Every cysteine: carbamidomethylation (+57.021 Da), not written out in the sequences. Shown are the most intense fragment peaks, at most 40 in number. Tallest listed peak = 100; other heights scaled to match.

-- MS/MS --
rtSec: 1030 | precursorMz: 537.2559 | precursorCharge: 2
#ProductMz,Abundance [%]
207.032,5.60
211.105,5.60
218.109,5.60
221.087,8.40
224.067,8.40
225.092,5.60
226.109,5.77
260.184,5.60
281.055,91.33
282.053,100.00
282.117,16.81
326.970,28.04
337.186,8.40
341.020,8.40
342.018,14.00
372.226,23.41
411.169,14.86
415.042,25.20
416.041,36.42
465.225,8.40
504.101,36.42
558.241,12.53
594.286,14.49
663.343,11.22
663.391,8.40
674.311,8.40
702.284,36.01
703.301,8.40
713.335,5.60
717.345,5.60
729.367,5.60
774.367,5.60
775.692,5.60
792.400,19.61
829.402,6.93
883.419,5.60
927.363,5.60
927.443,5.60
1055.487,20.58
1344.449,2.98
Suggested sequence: GSHESGFPQK (90%)
PTMs: none; Calculated mass: 1072.4938 Da; Precursor error: +3.2 ppm; Backbone bonds with an ion: 4 of 9; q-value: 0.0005; Protein: C-type lectin domain-containing protein (GSONMT00064360001, A0A060W1N4); Protein positions: 112-121; Organism: Oncorhynchus mykiss
Explained peaks: 282.117 b3, 372.226 y3, 411.169 b4, 465.225 y8++, 663.343 y6, 702.284 b7, 774.367 y7-H2O, 792.400 y7

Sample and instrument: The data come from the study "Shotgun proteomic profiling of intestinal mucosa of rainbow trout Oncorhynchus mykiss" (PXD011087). Derived from Oncorhynchus mykiss. Sample details: material: posterior intestinal mucosa; treatment: mock exposure (sterile tryptic soya broth); time: 3 days post exposure; extract: FASP tryptic digest. Enzymatic digestion was performed using trypsin. The data come from TripleTOF 5600.